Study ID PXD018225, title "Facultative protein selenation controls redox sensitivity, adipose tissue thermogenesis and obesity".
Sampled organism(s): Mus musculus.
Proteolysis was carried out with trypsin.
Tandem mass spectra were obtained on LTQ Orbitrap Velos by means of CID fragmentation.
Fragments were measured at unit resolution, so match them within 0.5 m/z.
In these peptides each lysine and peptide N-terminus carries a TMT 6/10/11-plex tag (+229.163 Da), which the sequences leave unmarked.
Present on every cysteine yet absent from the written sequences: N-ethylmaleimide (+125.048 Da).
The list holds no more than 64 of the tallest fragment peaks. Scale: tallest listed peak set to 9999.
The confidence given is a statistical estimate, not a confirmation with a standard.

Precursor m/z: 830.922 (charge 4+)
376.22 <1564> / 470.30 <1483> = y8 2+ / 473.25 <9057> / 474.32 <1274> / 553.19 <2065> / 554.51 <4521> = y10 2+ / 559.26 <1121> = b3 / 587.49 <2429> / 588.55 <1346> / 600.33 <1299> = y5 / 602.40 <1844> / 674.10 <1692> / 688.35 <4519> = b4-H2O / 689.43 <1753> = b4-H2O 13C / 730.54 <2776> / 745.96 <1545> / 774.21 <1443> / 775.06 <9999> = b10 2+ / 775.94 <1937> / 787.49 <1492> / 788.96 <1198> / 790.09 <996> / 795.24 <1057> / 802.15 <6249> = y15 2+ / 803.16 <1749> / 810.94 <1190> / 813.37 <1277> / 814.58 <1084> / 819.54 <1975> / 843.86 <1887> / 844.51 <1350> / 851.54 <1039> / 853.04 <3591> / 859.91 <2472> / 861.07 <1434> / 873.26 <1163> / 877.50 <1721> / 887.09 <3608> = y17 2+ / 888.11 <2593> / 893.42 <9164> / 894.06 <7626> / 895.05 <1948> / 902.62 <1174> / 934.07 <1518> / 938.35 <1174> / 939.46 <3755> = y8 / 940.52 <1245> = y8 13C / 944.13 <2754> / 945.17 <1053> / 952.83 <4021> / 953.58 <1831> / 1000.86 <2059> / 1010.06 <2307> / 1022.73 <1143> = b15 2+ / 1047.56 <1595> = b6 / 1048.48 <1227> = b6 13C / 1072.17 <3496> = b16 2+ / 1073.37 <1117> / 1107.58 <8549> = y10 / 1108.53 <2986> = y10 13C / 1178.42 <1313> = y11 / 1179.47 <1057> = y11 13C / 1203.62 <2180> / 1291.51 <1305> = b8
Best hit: ETVFCLDEQELGPDLVAPAPELPAEQR
Reliability: 90%
Molecular formula: C144[13C]4H231N34[15N]O49S; Calculated monoisotopic mass: 3319.6485 Da; Matched intensity: 39%; Cleavages seen: 10 of 26; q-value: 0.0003; Taxon: Mus musculus; Observed mass: 3319.659 Da